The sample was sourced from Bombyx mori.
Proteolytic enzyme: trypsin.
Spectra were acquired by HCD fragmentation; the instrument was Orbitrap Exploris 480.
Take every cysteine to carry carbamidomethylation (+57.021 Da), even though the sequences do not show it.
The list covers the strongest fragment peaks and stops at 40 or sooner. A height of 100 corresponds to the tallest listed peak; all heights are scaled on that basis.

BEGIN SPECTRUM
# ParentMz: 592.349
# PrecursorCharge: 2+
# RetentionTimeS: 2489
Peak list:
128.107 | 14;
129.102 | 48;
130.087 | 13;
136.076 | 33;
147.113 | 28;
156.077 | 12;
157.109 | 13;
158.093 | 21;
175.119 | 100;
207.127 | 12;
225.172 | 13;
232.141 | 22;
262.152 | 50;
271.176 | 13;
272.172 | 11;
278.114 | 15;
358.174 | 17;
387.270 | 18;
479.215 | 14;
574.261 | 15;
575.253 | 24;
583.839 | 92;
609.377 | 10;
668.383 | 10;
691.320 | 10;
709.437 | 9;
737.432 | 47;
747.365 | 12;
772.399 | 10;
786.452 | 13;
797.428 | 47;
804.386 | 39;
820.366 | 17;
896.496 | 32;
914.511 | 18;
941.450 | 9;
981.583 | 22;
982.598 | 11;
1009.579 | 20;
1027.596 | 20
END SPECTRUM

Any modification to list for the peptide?
Modifications to report: none.

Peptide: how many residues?
A total of 11 residues.

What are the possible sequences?
RLQAAGAEVIR
Confidence: 99%
Competing matches: n/a

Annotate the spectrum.
157.109	y1-H2O
158.093	y1-NH3
175.119	y1
262.152	b5-NH3 2+
271.176	y2-NH3
387.270	y3
583.839	prec-NH3 2+
668.383	b7
786.452	y8
797.428	b8
896.496	b9
914.511	y9
981.583	a10
1009.579	b10
1027.596	y10